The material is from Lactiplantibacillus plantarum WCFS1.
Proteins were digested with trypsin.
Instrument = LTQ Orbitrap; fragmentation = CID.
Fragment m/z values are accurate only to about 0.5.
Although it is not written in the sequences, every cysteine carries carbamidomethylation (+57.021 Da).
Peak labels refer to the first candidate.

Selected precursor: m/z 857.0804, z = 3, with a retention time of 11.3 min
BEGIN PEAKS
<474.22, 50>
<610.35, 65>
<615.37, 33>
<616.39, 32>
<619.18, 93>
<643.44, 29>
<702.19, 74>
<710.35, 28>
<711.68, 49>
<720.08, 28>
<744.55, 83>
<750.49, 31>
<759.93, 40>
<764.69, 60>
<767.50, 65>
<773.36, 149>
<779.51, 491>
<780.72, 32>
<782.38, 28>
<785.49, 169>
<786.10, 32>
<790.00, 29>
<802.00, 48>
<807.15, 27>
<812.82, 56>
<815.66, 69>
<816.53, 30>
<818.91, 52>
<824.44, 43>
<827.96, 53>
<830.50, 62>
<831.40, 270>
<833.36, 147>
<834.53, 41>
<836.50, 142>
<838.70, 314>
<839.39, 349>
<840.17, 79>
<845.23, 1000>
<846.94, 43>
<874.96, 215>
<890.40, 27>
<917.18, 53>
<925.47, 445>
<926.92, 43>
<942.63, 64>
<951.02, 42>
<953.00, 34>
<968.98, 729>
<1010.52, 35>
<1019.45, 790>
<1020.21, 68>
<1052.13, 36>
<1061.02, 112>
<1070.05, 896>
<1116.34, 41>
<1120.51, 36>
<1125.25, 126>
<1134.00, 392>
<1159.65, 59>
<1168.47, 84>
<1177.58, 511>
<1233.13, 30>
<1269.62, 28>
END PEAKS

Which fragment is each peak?
- y20++, 1070.05
- y19++, 1019.45
- y18++, 968.98
- y22++, 1177.58
- y17++, 925.47
- y21++, 1134.00
- y15++, 831.40
- y16++, 874.96
- y22+++, 785.49
- y21-H2O++, 1125.25
- y20-H2O++, 1061.02
- y5, 619.18
- y22-H2O++, 1168.47
- b6-H2O, 615.37
- y13++, 710.35
- b9-H2O, 890.40

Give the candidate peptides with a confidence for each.
NTSQTTSTSNQEANSAKSINQTTR
Posterior probability: 99%

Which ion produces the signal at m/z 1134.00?
m/z 1134.00 is y21++: the last 21 residues (QTTSTSNQEANSAKSINQTTR), charge 2+.